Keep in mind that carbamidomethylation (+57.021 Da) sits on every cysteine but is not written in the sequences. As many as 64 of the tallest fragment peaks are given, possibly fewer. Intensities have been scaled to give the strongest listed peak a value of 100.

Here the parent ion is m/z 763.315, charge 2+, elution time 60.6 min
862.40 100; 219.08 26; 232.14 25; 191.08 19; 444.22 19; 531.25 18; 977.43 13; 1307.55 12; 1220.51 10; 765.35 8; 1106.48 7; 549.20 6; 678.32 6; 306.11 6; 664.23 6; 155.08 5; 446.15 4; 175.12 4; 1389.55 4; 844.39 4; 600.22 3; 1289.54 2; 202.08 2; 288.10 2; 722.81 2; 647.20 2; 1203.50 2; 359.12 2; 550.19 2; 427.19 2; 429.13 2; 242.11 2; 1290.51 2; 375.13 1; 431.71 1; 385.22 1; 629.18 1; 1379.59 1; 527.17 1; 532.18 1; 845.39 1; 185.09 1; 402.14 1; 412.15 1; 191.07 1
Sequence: M[Oxidation]ASNEDPSFSPDGR (confidence 0.70); alternatively MSSNEDPSFSPDGR (confidence 0.20)
The fragments do not clearly separate these candidates.
Peak assignments under the best match: y1 at 175.12; y2 at 232.14; y4 at 444.22; y5 at 531.25; y6 at 678.32; y7 at 765.35; y8 at 862.40; y8(2+) at 431.71; y9 at 977.43; y10 at 1106.48; y11 at 1220.51; y12 at 1307.55; b2 at 219.08; b3 at 306.11; b5 at 549.20; b6 at 664.23; y4-NH3 at 427.19; y8-H2O at 844.39; y8-NH3 at 845.39; y11-NH3 at 1203.50; y12-H2O at 1289.54; y12-NH3 at 1290.51; b2-CH4SO at 155.08; b3-CH4SO at 242.11; b3-H2O at 288.10; b4-H2O at 402.14; b5-NH3 at 532.18; b6-CH4SO at 600.22; b6-NH3 at 647.20; a2 at 191.08; int PS at 185.09; int SN at 202.08; int NED at 359.12; int SNED at 446.15

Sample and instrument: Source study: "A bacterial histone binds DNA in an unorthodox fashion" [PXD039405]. The sample: organism: Bdellovibrio bacteriovorus; material: cells; extract: whole cell extract; method: Q Exactive, HCD, 120 min gradient. Digestion was done with trypsin. Fragmentation used: HCD.